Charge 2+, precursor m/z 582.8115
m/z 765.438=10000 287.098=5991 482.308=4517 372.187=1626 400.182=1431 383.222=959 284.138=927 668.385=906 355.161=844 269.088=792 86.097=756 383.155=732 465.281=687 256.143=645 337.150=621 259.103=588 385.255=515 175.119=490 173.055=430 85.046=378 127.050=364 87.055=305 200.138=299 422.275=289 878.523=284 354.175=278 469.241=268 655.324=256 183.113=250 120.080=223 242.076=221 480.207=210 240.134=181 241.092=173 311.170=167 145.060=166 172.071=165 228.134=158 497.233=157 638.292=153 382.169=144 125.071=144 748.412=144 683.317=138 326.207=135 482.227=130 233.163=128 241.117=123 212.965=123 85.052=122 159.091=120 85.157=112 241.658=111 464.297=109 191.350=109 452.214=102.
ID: NGDLPWPPLR
Probability: 0.99
Elemental formula: C54H81N15O14
Precursor error: -0.3 ppm
Matched intensity: 85%
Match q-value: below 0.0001
Protein's organism: Bos taurus
Order not fixed by the main ion series: N1-G2, P8-L9
Interpreted peaks: imm(L/I) (86.097); a1 (87.055); int(GD-CO) (145.060); imm(W) (159.091); b2 (172.071); int(GD) (173.055); y1 (175.119); int(PW-CO) (256.143); a3 (259.103); b3-H2O (269.088); int(PW) (284.138); b3 (287.098); a4 (372.187); b4-H2O (382.169); b4-NH3 (383.155); y6^2 (383.222); y3 (385.255); b4 (400.182); y4-H2O (464.297); y4-NH3 (465.281); a5 (469.241); b5-NH3 (480.207); y4 (482.308); b5 (497.233); y5 (668.385); b6 (683.317); y6-NH3 (748.412); y6 (765.438); y7 (878.523)

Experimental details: Organism: Bos taurus. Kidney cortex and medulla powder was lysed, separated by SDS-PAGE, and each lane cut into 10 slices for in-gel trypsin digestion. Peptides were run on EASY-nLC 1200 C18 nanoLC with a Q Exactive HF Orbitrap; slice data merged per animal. Conditions of this sample: strain: German Holstein; material: kidney cortex and medulla; medium: total mixed ration, 15% crude protein. Digestion enzyme: trypsin. The spectra were recorded on Q Exactive HF.